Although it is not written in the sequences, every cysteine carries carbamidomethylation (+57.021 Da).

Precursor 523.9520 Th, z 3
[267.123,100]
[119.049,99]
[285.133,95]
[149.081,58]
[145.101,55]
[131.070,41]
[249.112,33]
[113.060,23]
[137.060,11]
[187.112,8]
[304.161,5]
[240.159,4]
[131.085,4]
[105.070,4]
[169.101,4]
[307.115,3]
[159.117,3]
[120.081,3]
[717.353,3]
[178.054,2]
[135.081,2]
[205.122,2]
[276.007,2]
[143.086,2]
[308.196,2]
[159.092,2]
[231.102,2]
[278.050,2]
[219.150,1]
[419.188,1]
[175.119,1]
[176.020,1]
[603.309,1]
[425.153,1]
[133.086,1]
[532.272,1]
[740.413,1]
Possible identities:
1. FVWPPLINALDER, 90%
Modifications: none
Calculated mass: 1568.8351 Da
Error: -0.6 ppm
Share of listed intensity explained: 3%
Protein: ATP synthase subunit b (atpF, Q2STE5)
Residues: 24-36
Species: Burkholderia thailandensis
Order not shown by the fragments: F1-L6
Interpreted peaks: 120.081 is F immonium, 159.092 is W immonium, 175.119 is y1, 219.150 is a2, 304.161 is y2, 419.188 is y3, 532.272 is y4, 603.309 is y5, 717.353 is y6, 740.413 is b6

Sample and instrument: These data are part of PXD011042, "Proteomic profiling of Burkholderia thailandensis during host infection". The study's record names Homo sapiens and Burkholderia thailandensis. Sample details: extract: total lysate (input); fraction: gel band 10. Protease used: trypsin. Instrument of acquisition: Q Exactive.